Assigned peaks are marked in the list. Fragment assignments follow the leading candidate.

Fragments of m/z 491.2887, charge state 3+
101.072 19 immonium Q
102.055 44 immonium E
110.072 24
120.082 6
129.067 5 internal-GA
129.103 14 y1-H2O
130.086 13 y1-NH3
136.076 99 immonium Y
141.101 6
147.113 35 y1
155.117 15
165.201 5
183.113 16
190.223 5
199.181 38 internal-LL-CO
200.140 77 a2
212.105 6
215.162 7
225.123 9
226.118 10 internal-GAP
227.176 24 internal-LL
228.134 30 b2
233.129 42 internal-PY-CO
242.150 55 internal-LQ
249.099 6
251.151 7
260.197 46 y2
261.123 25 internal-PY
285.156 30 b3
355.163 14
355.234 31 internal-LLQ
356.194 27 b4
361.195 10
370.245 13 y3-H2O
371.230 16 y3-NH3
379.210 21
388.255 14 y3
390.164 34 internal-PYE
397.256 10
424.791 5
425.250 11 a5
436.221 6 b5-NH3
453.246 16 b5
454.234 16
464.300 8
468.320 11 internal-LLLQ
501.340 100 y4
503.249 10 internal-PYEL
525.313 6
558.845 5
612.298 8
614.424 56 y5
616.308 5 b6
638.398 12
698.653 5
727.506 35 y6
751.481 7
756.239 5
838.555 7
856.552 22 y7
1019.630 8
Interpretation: NLGAPYELLLQIK - confident, 99%
Elemental formula: C69H114N16O19; Calculated mass: 1470.8446 Da; Matched intensity: 80%; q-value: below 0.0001; From protein: Pyridoxal 5'-phosphate synthase subunit PdxS (pdxS, P37527); Location: 188-200; Species: Bacillus subtilis; Neutral mass: 1470.844 Da; Residues whose order the peaks leave open: N1-L2

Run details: Taxonomy: Bacillus subtilis subsp. subtilis str. 168. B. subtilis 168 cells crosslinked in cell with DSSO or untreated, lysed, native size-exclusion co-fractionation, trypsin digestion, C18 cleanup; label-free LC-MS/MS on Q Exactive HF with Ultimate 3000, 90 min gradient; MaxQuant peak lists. Conditions of this sample: strain: 168. Enzyme: trypsin.